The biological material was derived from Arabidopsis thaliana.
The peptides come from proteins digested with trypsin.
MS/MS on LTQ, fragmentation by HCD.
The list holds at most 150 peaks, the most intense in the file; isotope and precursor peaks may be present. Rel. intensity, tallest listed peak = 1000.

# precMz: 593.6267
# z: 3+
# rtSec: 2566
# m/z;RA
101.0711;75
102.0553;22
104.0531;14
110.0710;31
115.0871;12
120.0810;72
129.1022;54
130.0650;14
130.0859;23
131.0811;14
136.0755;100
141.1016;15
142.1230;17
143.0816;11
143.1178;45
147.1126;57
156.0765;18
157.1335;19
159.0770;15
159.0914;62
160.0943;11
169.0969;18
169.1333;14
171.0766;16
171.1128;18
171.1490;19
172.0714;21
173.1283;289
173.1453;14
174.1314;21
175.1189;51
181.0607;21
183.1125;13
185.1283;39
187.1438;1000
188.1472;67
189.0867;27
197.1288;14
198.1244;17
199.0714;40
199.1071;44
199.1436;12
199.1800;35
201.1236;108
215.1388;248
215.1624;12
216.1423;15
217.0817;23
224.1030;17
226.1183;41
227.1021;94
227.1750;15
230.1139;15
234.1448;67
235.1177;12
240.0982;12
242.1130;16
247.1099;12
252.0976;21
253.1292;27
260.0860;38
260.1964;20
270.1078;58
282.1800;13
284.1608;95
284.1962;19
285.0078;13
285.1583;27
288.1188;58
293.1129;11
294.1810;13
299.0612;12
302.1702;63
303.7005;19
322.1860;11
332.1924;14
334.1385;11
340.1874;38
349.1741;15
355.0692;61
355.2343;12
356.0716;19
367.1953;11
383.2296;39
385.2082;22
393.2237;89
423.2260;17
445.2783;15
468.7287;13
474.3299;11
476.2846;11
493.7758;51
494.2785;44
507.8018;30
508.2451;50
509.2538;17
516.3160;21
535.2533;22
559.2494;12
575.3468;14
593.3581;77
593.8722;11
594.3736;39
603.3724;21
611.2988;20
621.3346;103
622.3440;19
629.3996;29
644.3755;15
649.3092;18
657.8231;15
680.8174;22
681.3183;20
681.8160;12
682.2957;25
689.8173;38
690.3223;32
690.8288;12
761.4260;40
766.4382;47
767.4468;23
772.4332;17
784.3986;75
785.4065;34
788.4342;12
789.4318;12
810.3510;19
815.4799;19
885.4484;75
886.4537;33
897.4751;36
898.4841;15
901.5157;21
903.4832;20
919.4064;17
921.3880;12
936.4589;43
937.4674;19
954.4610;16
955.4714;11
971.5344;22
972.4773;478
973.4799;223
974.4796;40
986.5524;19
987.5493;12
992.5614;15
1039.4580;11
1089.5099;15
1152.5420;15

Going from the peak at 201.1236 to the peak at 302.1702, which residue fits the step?
Delta = 101.0466; match: threonine (T) (residue mass 101.0477).

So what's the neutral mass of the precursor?
1777.858 Da, which is the difference m/z − 1.00728 multiplied by 3.

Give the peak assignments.
| m/z | ion |
|---|---|
| 147.1126 | y1 +K |
| 234.1448 | y2 +S |
| 349.1741 | y3 +D |
| 535.2533 | y4 +W |
| 682.2957 | y5 +M(+15.99) |
| 810.3510 | y6 +Q |
| 1039.4580 | y8 +TQ |
| 1152.5420 | y9 +L |
| 689.8173 | y11++ +PE |
| 201.1236 | b2 +SL |
| 302.1702 | b3 +T |
| 129.1022 | y1-H2O |
| 130.0859 | y1-NH3 |
| 921.3880 | y7-NH3 |
| 657.8231 | y11-CH4SO++ |
| 680.8174 | y11-H2O++ |
| 183.1125 | b2-H2O |
| 284.1608 | b3-H2O |
| 383.2296 | b4-H2O |
| 173.1283 | a2 |
| 101.0711 | Imm-Q |
| 102.0553 | Imm-E |
| 104.0531 | Imm-M |
| 159.0914 | Imm-W |
| 160.0943 | Imm-W isotope |
| 174.1314 | a2 isotope |
| 681.3183 | y11-H2O++ isotope |
| 681.8160 | y11-H2O++ 2nd isotope |
| 690.3223 | y11++ isotope |
| 690.8288 | y11++ 2nd isotope |

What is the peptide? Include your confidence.
#1 SLTVPELTQQM(+15.99)WDSK	0.99
Likely interfering peptide: TISTYIDAFR, charge 2, m/z 593.81; its peaks: y1 175.1189, b2 215.1388, y2 322.1860, y3 393.2237, y5 621.3346, y6 784.3986, y7 885.4484, y8 972.4773